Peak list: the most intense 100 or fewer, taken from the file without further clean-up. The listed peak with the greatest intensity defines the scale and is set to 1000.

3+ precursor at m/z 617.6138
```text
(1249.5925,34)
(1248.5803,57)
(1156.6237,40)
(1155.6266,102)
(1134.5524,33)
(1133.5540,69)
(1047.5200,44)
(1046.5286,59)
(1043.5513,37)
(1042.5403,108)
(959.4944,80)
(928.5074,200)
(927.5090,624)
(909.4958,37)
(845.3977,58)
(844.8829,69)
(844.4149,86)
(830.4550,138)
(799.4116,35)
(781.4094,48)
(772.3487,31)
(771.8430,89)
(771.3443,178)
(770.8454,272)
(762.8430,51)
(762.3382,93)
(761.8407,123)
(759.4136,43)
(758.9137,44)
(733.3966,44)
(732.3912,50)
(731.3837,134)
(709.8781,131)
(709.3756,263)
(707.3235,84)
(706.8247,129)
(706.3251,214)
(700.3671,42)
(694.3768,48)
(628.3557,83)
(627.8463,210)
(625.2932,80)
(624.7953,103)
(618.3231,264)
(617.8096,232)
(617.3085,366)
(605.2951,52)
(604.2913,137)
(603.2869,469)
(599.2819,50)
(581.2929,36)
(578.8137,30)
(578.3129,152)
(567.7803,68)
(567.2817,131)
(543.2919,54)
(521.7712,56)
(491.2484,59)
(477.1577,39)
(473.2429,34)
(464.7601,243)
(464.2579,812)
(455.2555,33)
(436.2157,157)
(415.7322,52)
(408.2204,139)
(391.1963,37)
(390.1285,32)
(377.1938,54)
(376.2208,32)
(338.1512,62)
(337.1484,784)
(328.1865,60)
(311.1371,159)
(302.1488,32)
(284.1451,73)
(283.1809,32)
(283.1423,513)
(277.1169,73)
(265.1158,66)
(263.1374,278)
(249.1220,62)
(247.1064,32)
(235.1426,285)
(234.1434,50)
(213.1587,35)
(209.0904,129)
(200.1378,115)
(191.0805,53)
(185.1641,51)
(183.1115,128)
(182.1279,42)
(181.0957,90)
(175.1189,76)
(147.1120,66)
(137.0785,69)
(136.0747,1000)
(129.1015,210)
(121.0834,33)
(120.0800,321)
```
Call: YFEYDSSDLKPEAMR [near certain, 99%]
Theoretical neutral mass: 1849.8193 Da
Error: +0.2 ppm
Matched intensity: 39%
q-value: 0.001
Assigned peaks:
* 136.0747 = imm(Y)
* 283.1423 = a2
* 603.2869 = y5
* 120.0800 = imm(F)
* 770.8454 = y13++
* 706.3251 = y12++
* 771.3443 = y13++ isotope
* 311.1371 = b2
* 604.2913 = y5 isotope
* 731.3837 = y6
* 567.2817 = y10++
* 706.8247 = y12++ isotope
* 761.8407 = y13-H2O++
* 624.7953 = y11++
* 762.3382 = y13-H2O++ isotope
* 771.8430 = y13++ 2nd isotope
* 707.3235 = y12++ 2nd isotope
* 625.2932 = y11++ isotope
* 959.4944 = y8
* 175.1189 = y1
* 284.1451 = a2 isotope
* 137.0785 = imm(Y) isotope
* 1133.5540 = y10
* 567.7803 = y10++ isotope
* 1046.5286 = y9
* 1248.5803 = y11
* 377.1938 = y3
* 605.2951 = y5 2nd isotope
* 762.8430 = y13-H2O++ 2nd isotope
* 732.3912 = y6 isotope
* 733.3966 = y6 2nd isotope
* 1249.5925 = y11 isotope
* 1134.5524 = y10 isotope
* 121.0834 = imm(F) isotope
* 302.1488 = y5++
* 772.3487 = y13++ 3rd isotope

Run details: The digesting enzyme was trypsin. Acquisition: HCD on Orbitrap Exploris 480.